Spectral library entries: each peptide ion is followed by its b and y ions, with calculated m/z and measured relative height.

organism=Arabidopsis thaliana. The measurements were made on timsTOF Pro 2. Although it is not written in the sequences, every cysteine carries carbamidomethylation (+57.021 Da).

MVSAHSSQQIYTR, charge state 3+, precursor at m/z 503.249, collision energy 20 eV
276.167 70 y2
414.687 97 b8(2+)
439.230 76 y3
478.716 93 b9(2+)
491.751 87 y8(2+)
526.244 39 b5
535.258 49 b10(2+)
552.314 42 y4
560.281 100 y9(2+)
595.799 69 y10(2+)
639.315 77 y11(2+)
680.373 65 y5
688.849 58 y12(2+)
700.308 46 b7
828.367 30 b8
895.463 65 y7
956.425 27 b9
982.495 55 y8
1069.510 34 b10

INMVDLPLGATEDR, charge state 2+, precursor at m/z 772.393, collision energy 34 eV
228.134 74 b2
359.175 87 b3
458.243 91 b4
573.270 92 b5
591.273 60 y5
648.295 84 y6
686.354 98 b6
858.432 67 y8
896.491 43 b8
953.512 44 b9
971.516 62 y9
1086.543 100 y10
1185.611 55 y11
1316.651 48 y12

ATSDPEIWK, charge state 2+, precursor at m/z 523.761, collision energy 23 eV
333.192 74 y2
446.276 43 y3
575.319 33 y4
672.372 100 y5
787.398 67 y6
874.430 69 y7

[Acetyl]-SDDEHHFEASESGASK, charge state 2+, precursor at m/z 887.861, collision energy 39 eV
449.235 100 y5
626.205 42 b5
665.310 67 y7
736.347 22 y8
763.264 58 b6
1012.458 37 y10
1039.375 58 b8
1110.412 59 b9
1149.517 58 y11
1541.578 85 b14

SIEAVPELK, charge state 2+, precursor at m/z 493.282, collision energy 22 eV
260.197 81 y2
486.292 100 y4
585.361 63 y5
656.398 52 y6
785.440 76 y7
898.524 74 y8

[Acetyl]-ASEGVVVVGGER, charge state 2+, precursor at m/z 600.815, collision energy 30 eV
330.130 57 b3
361.183 68 y3
387.151 100 b4
418.204 16 y4
486.219 62 b5
517.273 34 y5
616.341 94 y6
684.356 90 b7
715.410 67 y7
814.478 38 y8
871.500 48 y9
1000.542 43 y10